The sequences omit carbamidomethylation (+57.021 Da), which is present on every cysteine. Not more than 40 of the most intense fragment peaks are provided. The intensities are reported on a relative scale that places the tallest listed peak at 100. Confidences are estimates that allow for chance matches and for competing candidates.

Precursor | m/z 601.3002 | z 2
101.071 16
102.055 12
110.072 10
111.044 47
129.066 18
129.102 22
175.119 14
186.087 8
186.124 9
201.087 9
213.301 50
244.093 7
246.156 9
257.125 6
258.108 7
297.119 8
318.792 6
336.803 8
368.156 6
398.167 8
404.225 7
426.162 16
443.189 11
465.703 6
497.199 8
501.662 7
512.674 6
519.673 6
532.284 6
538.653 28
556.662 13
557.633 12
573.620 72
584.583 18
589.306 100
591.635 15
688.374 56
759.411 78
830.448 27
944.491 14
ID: GAENAAVGQTQR (confidence 99%)
Elemental formula: C47H80N18O19
Precursor error: +0.9 ppm
Neutral mass: 1200.586 Da
Marked peaks: 175.119 y1, 404.225 y3, 532.284 y4, 589.306 y5, 688.374 y6, 759.411 y7, 830.448 y8, 944.491 y9, 129.066 b2, 258.108 b3, 443.189 b5, 426.162 b5-NH3, 497.199 b6-NH3, 101.071 a2, 186.087 internal-NA, 201.087 internal-AE, 244.093 internal-EN, 257.125 internal-NAA, 102.055 imm E

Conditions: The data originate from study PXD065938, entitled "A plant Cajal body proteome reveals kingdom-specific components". Sample species: Nicotiana benthamiana. The sample: material: leaf; extract: streptavidin-enriched biotinylated proteins; treatment: biotin labelling; method: Q Exactive HF, top7; pooled peak list. The peptides come from proteins digested with trypsin. Fragments with a clear isotope pattern were recalculated as singly charged ions.